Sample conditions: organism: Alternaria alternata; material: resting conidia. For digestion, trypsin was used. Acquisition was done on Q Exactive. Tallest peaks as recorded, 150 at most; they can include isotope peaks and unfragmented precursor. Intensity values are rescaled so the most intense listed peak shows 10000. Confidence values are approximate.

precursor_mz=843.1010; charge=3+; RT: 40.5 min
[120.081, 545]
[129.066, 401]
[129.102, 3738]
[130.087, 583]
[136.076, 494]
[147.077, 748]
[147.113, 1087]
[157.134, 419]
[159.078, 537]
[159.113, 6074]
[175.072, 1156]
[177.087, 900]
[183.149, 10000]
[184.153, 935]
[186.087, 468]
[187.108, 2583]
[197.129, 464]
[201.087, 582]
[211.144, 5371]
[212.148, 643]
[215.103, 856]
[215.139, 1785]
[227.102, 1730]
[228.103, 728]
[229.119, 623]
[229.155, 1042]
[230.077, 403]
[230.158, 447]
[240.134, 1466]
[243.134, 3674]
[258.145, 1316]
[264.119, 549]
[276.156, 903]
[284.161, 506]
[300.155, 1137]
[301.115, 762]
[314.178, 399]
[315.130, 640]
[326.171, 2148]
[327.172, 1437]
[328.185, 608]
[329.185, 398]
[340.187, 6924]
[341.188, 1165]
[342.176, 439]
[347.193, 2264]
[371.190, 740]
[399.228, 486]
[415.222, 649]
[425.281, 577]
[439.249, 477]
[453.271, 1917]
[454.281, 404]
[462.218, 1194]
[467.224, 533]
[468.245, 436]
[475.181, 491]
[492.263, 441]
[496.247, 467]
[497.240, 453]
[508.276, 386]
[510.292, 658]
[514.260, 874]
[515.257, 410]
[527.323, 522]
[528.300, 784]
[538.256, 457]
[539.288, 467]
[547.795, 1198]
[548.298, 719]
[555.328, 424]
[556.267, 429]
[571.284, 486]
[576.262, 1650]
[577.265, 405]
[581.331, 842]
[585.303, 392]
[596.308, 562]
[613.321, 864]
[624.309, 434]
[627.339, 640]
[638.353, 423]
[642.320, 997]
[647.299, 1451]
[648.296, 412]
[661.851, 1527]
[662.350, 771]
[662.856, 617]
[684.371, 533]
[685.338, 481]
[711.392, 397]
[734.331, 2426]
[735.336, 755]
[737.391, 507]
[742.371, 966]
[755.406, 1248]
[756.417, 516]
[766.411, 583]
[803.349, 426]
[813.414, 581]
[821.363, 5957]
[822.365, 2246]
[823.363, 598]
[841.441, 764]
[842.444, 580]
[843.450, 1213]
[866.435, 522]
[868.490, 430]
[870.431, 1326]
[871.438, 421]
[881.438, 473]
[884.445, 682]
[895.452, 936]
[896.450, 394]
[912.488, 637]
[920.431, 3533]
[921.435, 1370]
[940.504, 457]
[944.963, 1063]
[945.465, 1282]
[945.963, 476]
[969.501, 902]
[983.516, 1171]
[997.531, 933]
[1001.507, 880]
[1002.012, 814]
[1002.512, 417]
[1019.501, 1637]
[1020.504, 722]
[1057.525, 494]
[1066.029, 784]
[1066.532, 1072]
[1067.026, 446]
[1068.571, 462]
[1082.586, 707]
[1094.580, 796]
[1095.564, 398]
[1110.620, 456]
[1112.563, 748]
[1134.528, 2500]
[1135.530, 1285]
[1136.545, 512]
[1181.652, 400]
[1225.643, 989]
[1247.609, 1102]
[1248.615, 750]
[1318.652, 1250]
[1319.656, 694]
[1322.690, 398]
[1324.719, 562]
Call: SVPIELGAGGAEKAIDVVSSANDAEK
Confidence in the match: high
Modified residues: none
Molecular formula: C107H179N29O41
Error: -0.1 ppm
Cleavages seen: 18 of 25
Source protein: Malate dehydrogenase (AA0117_g4160, A0A177DKQ6)
Precursor neutral mass: 2526.281 Da
Cleavage: one end was not made by the enzyme
Residues whose order the peaks leave open: S1-V2, G7-K13
Peaks accounted for: 340.187 [internal PIE], 159.113 [a2], 821.363 [y8], 129.102 [y1-H2O], 920.431 [y9], 187.108 [b2], 1134.528 [y11], 734.331 [y7], 347.193 [y3], 822.365 [y8 iso1], 453.271 [internal PIEL], 576.262 [y5], 1019.501 [y10], 647.299 [y6], 921.435 [y9 iso1], 258.145 [y2-H2O], 1135.530 [y11 iso1], 945.465 [y20²⁺ iso1], 1318.652 [y13], 462.218 [y4], 341.188 [internal PIE iso1], 300.155 [internal ELG], 1247.609 [y12], 147.113 [y1], 1066.532 [y22²⁺ iso1], 944.963 [y20²⁺], 276.156 [y2], 1001.507 [y21²⁺], 581.331 [internal PIELGA], 1002.012 [y21²⁺ iso1], 1066.029 [y22²⁺], 301.115 [internal AND], 735.336 [y7 iso1], 1248.615 [y12 iso1], 371.190 [internal ELGA], 1020.504 [y10 iso1], 1319.656 [y13 iso1], 510.292 [internal PIELG], 315.130 [internal GGAE], 328.185 [internal IDV], 823.363 [y8 iso2], 130.087 [y1-NH3], 284.161 [b3], 945.963 [y20²⁺ iso2], 186.087 [internal GAG], 1067.026 [y22²⁺ iso2], 624.309 [y12²⁺], 803.349 [y8-H2O], 1002.512 [y21²⁺ iso2], 577.265 [y5 iso1], 508.276 [b5-H2O]